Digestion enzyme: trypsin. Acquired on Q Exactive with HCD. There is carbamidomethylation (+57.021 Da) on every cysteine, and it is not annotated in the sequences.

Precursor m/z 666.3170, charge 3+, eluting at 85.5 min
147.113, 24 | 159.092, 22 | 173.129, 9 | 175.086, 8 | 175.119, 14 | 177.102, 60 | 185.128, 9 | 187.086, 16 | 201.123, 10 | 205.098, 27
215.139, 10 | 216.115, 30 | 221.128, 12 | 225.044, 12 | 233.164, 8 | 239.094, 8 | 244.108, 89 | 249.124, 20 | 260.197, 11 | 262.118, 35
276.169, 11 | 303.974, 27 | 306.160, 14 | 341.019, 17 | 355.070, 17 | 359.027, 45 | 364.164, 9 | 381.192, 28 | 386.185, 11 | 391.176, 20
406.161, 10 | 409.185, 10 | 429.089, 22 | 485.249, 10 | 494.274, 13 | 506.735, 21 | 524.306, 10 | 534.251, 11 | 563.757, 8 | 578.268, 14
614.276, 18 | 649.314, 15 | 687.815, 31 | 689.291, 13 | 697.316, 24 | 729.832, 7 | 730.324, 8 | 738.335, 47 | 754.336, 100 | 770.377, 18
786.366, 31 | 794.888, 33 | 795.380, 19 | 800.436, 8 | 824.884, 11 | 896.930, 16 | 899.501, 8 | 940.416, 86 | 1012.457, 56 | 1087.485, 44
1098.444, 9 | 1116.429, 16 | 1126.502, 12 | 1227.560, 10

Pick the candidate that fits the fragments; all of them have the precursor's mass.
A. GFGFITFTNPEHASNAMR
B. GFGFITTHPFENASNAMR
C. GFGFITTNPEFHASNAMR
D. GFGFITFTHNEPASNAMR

A: GFGFITFTNPEHASNAMR.

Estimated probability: 0.99
Fragment annotation:
  244.108 b3-H2O+
  177.102 a2+
  1012.457 y9+
  738.335 y13++
  262.118 b3+
  794.888 y14++
  687.815 y12++
  786.366 y7+
  381.192 a4+
  205.098 b2+
  506.735 y9++
  391.176 b4-H2O+
  249.124 internal TF
  770.377 b7+
  614.276 y11++
  896.930 y16++
  187.086 b2-H2O+
  649.314 y6+
  175.119 y1+
  578.268 y5+
  306.160 y2+
  221.128 internal TF-CO
  1126.502 y10+
  1227.560 y11+
  215.139 internal IT
  409.185 b4+
  364.164 internal PEH
  563.757 y10++
  729.832 y13-NH3++